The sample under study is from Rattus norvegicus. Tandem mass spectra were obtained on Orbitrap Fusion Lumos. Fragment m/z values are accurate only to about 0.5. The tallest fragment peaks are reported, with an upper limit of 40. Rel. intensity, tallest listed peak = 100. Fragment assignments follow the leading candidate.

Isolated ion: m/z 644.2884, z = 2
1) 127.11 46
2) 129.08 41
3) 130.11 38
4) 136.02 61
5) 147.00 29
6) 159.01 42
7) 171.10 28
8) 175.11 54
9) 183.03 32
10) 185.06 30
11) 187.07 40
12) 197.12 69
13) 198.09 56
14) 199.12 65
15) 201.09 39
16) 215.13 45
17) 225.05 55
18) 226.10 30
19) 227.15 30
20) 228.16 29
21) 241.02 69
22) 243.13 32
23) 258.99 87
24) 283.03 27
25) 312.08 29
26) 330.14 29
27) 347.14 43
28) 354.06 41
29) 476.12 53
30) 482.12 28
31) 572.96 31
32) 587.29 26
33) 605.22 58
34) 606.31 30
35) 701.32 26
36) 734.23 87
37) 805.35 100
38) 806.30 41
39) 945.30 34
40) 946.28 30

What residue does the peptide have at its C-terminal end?
Arginine (R)

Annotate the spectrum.
175.11 -> y_1 +R | 347.14 -> y_3 +AT | 476.12 -> y_4 +E | 605.22 -> y_5 +E | 734.23 -> y_6 +E | 805.35 -> y_7 +A | 225.05 -> b_2 +(-17.03)-QL | 354.06 -> b_3 +E | 330.14 -> y_3-NH3 | 587.29 -> y_5-H2O | 197.12 -> a_2 | 606.31 -> y_5 isotope | 806.30 -> y_7 isotope

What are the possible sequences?
(-17.03)-QLEEAEEEATR [confident, 99%]

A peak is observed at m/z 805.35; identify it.
At m/z 805.35 the ion is y_7, which denotes the last 7 residues (AEEEATR), charge 1+.